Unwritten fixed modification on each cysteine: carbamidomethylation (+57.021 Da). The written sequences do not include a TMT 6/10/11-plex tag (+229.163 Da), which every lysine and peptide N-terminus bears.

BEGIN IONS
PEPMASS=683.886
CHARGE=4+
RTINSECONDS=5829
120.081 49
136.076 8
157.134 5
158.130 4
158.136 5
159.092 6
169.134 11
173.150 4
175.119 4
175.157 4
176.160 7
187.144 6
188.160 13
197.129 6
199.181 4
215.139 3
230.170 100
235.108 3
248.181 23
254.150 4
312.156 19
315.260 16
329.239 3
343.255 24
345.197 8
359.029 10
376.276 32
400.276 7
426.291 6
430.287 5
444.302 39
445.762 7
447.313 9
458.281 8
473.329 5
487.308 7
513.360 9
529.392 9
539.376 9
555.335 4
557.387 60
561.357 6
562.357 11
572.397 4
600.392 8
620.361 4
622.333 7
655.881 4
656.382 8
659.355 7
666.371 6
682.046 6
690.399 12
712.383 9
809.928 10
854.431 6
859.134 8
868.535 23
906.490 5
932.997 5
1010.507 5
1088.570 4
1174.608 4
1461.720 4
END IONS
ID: ITLPVDFVTADKFDENAK and a sodium ion in place of a proton (+21.982 Da), position not fixed by the fragments
Confidence: 90%
Precursor neutral mass: 2731.515 Da
Labelled peaks:
whole tag: 230.17
b3+: 557.39
F immonium: 120.08
b2+: 444.30
y1+: 376.28
b1+: 343.26
b6+: 868.54
int(PVD): 312.16
a1+: 315.26
int(PV-CO): 169.13
y10++: 809.93
a3+: 529.39
y2+: 447.31
y4+: 712.38
b3-H2O+: 539.38
y12+++: 622.33
int(TL-CO): 187.14
int(PV): 197.13
y3+: 561.36
b2-H2O+: 426.29
y7++: 666.37
y12++: 933.00
y2-NH3+: 430.29
int(DKF): 620.36
y15++: 1088.57
int(TL): 215.14

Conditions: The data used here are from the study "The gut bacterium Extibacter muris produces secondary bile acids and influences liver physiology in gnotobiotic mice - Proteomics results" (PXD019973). The sample was taken from Mus musculus. Sample conditions: material: liver. Digestion was done with trypsin. Note that the instrument was Q Exactive HF.